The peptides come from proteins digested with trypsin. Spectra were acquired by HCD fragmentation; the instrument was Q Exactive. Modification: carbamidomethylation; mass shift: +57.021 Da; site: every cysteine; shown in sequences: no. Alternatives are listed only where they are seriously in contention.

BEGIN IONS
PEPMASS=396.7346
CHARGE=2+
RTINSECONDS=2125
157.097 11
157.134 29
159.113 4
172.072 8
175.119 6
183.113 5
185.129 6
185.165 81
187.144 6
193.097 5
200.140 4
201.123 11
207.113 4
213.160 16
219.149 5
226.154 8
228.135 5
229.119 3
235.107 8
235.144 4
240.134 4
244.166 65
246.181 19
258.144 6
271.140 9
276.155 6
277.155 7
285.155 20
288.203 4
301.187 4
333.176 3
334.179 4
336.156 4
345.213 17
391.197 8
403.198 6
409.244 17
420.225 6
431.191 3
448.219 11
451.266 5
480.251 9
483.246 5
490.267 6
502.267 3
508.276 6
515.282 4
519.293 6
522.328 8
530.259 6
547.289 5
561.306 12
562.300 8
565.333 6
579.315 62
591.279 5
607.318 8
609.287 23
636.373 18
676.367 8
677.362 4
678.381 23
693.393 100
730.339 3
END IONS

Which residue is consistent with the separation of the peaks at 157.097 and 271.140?
That is a gap of 114.043, so it matches asparagine (N) (residue mass 114.043).

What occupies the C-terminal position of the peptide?
Lysine, i.e. K.

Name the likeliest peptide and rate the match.
VGNLYVK
Est. probability: 0.99

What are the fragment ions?
246.181: y2
409.244: y3
522.328: y4
636.373: y5
693.393: y6
157.097: b2
271.140: b3
547.289: b5
676.367: y6-17
530.259: b5-17
519.293: a5
285.155: GNL internal
391.197: NLY internal
448.219: GNLY internal
490.267: NLYV internal
Likely interfering peptide: LVAYTPK (2+), giving b2 213.160, y2 244.166, y3 345.213, y4 508.276, y5 579.315, y6 678.381